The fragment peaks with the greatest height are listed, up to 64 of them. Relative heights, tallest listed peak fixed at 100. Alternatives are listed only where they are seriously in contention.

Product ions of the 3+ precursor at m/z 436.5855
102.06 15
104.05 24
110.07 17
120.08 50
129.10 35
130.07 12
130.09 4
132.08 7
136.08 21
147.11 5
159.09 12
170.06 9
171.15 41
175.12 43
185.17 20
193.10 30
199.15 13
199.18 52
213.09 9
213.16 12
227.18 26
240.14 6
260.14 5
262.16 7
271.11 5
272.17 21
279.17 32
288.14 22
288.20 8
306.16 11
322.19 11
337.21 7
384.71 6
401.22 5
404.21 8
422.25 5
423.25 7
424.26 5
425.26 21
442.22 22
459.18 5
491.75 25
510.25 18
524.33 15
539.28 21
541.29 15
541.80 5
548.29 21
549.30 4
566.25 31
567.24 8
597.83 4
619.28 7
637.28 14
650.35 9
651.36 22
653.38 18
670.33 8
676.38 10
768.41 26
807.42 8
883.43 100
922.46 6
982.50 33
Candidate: ILVVDDEVHIR [near certain]
Modifications: none
Molecular formula: C58H98N16O18
Error: +7.8 ppm
Bond coverage: 10 of 10
From protein: Response regulator (DVU_0138, Q72FS5)
Taxon: Nitratidesulfovibrio vulgaris
Observed mass: 1306.735 Da
Identified fragments: 175.12: y1+ | 288.20: y2+ | 425.26: y3+ | 524.33: y4+ | 653.38: y5+ | 768.41: y6+ | 384.71: y6++ | 883.43: y7+ | 442.22: y7++ | 982.50: y8+ | 491.75: y8++ | 541.29: y9++ | 597.83: y10++ | 227.18: b2+ | 199.18: a2+ | 102.06: imm(E) | 110.07: imm(H)

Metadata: The study covers Nitratidesulfovibrio vulgaris str. Hildenborough and Methanococcus maripaludis S2. The proteins were cleaved with trypsin. Tandem mass spectra were obtained on Orbitrap Exploris 480 by means of HCD fragmentation.